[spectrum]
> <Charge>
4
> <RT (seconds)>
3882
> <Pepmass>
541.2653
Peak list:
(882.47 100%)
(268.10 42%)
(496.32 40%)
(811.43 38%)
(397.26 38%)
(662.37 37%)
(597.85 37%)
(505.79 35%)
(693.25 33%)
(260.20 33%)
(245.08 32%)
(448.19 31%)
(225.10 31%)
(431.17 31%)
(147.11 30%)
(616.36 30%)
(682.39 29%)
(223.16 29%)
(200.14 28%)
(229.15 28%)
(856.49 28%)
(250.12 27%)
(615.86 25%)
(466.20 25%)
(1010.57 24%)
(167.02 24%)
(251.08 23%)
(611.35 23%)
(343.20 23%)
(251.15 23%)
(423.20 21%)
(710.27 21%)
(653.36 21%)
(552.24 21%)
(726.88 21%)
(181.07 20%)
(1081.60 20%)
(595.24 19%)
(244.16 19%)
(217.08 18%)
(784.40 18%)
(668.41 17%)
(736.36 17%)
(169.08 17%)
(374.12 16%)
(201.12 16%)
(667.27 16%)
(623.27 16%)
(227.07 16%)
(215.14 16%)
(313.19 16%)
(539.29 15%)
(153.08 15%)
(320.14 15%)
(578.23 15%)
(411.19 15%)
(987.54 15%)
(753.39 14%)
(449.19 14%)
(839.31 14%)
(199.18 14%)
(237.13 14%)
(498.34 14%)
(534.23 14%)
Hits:
- (carb)-HSPTEDEEIAKAEADVHIK (prob. 80%)
Fragment annotation: {"y1": 147.11, "a1": 153.08, "b1": 181.07, "internal AK": 200.14, "internal ED-CO": 217.08, "internal HI-CO": 223.16, "internal ED-H2O": 227.07, "internal VH": 237.13, "internal ED": 245.08, "internal HI": 251.15, "y2": 260.20, "b2": 268.10, "internal EDE": 374.12, "y3": 397.26, "internal ADVH": 423.20, "b4-H2O": 448.19, "b4": 466.20, "y4": 496.32, "y9(2+)": 505.79, "b5": 595.24, "y11(2+)": 597.85, "y5": 611.35, "y12-H2O(2+)": 653.36, "y12(2+)": 662.37, "y6": 682.39, "b6": 710.27, "y13(2+)": 726.88, "y14(2+)": 784.40, "y7": 811.43, "b7": 839.31, "y8": 882.47, "y9": 1010.57, "y10": 1081.60}

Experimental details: In terms of species, the sample is from Rattus norvegicus. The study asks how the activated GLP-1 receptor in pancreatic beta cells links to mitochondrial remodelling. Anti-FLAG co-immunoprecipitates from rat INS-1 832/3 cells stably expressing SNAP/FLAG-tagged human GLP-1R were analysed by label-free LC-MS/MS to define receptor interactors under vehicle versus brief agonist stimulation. Recorded for this sample: material: beta cell line (insulinoma cells); extract: anti-FLAG co-immunoprecipitate, on-bead tryptic digest. Protein digestion was performed with trypsin. Spectra from Q Exactive, fragmentation method HCD.